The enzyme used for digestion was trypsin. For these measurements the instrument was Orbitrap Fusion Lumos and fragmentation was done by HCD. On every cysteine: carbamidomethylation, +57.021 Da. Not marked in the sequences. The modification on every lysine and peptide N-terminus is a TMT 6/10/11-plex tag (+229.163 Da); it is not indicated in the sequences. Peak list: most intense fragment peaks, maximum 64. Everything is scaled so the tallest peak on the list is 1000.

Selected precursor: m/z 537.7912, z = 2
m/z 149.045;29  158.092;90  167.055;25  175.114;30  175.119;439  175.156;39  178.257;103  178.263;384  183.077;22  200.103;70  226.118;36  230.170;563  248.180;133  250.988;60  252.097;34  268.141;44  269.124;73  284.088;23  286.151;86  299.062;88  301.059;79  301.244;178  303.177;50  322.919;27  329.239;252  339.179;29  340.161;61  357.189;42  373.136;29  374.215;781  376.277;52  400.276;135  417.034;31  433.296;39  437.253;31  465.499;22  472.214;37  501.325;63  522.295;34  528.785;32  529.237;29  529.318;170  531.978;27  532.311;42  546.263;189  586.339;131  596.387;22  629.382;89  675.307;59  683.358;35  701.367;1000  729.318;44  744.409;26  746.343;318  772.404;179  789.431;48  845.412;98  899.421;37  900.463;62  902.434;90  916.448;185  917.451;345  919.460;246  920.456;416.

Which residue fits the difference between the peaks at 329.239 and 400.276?
Measured gap 71.037 versus residue mass 71.037: a match to alanine (A).

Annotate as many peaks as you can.
y1 +R at 175.119, y2 +Q at 303.177, y3 +A at 374.215, y5 +GD at 546.263, y6 +E at 675.307, y7 +A at 746.343, b1 +V at 329.239, b2 +A at 400.276, b3 +E at 529.318, b4 +G at 586.339, b5 +D at 701.367, b6 +A at 772.404, b7 +Q at 900.463, y1-NH3 at 158.092, y2-NH3 at 286.151, y3-NH3 at 357.189, y4-NH3 at 472.214, y5-NH3 at 529.237, y7-NH3 at 729.318, b5-H2O at 683.358, a1 at 301.244, a3 at 501.325, a6 at 744.409, prec-H2O^2+ at 528.785, AQ internal at 200.103, AEGD internal at 373.136, whole tag at 230.170

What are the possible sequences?
* VAEGDAQR (0.99)

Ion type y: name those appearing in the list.
y1, y2, y3, y5, y6 and y7.

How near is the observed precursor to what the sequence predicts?
theoretical_mz=537.7907; error=+0.9 ppm.